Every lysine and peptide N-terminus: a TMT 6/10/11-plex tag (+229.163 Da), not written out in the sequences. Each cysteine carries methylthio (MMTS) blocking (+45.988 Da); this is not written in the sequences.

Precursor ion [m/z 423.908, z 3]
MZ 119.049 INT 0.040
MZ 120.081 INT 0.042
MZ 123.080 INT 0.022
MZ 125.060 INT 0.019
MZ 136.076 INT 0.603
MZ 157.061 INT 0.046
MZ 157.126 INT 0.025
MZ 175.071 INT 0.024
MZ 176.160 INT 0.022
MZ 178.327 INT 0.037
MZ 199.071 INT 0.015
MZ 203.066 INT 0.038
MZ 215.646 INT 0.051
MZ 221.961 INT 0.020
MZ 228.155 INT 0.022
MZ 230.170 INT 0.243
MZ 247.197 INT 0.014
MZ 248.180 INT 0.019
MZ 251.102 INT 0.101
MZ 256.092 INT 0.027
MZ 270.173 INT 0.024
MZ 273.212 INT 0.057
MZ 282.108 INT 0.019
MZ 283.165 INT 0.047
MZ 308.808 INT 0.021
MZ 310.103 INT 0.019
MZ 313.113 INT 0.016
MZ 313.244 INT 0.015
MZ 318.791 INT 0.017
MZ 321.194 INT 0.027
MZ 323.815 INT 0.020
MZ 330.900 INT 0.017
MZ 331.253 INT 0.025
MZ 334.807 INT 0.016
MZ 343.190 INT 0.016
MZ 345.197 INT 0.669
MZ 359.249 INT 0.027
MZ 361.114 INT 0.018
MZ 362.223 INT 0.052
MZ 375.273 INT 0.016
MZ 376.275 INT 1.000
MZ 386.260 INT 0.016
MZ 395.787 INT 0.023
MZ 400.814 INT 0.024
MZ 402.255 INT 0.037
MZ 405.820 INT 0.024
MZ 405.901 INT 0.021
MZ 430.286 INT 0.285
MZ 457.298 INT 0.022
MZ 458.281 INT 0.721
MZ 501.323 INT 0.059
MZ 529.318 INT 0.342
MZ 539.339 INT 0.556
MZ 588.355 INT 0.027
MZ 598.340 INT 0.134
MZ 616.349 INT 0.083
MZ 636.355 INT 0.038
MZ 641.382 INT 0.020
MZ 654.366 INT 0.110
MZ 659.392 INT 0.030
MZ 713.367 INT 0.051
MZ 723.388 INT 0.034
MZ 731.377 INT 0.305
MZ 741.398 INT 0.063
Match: DIASDYK - strong
Theoretical neutral mass: 1268.7018 Da
Matched intensity: 82%
Bonds covered: 6 of 6
Source protein: Nebulin (Neb, A0A571BF58)
Precursor neutral mass: 1268.702 Da
Order taken from the database: none
What each peak is: y(1) +K at 376.28, y(2) +Y at 539.34, y(2)^2 at 270.17, y(3) +D at 654.37, y(4) +S at 741.40, b(1) +D at 345.20, b(2) +I at 458.28, b(3) +A at 529.32, b(4) +S at 616.35, b(5) +D at 731.38, y(1)-NH3 at 359.25, y(3)-H2O at 636.36, y(4)-H2O at 723.39, b(4)-H2O at 598.34, b(5)-H2O at 713.37, a(2) at 430.29, a(3) at 501.32, a(4) at 588.36, int. SD-CO at 175.07, int. SD at 203.07, immonium Y at 136.08, tag ion at 230.17

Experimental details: The sample analysed here came from Mus musculus. The sample: strain: C57BL/6J; material: quadriceps muscle; extract: TiO2 phosphopeptide enrichment (acetyl-lysine flow-through); sex: male; mixed groups: young, aged, aged + Corylin, pooled reference. Protease: trypsin. Spectrometer: Orbitrap Fusion Lumos.